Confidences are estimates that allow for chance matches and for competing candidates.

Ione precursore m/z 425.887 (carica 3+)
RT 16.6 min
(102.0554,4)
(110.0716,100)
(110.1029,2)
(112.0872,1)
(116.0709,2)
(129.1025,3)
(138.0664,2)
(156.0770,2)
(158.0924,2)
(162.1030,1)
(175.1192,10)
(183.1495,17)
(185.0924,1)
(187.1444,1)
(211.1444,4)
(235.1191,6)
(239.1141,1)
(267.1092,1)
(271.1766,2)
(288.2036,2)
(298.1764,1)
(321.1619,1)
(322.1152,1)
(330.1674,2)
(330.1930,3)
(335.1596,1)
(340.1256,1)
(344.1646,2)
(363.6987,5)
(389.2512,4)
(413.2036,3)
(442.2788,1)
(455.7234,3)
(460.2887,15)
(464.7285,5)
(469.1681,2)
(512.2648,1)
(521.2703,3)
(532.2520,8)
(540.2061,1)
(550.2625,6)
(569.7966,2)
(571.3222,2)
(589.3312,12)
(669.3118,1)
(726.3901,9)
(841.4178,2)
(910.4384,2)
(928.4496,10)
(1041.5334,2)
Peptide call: HPLSDHEATLR (50%) or HPISDHEATLR (50%)
Observed mass: 1274.639 Da
Fragment assignments for the first candidate: {"102.06": "imm E", "110.07": "imm H", "112.09": "imm R-NH3", "158.09": "y1-NH3+", "175.12": "y1+", "183.15": "internal PL-CO", "211.14": "internal PL", "235.12": "b2+", "239.11": "internal HE-CO", "267.11": "internal HE", "271.18": "y2-NH3+", "288.20": "y2+", "298.18": "internal PLS", "322.12": "internal SDH-H2O", "330.19": "b3-H2O+", "335.16": "b6-H2O++", "340.13": "internal SDH", "344.16": "b6++", "363.70": "y6++", "389.25": "y3+", "413.20": "internal PLSD", "442.28": "y4-H2O+", "455.72": "y8-H2O++", "460.29": "y4+", "464.73": "y8++", "469.17": "internal SDHE", "512.26": "y9-H2O++", "521.27": "y9++", "532.25": "b5-H2O+", "550.26": "b5+", "569.80": "y10++", "571.32": "y5-H2O+", "589.33": "y5+", "669.31": "b6-H2O+", "726.39": "y6+", "841.42": "y7+", "910.44": "y8-H2O+", "928.45": "y8+", "1041.53": "y9+"}

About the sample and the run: The sample material stems from Homo sapiens. Recorded for this sample: strain: EBV-transformed B-lymphoblastoid cell line; material: cells; medium: RPMI with 10% fetal calf serum; extract: HLA-DQ bound peptides, anti-DQ affinity purification and acid elution; method: nano-LC C18, Q Exactive data-dependent acquisition, positive mode. Peptide fragmentation: HCD.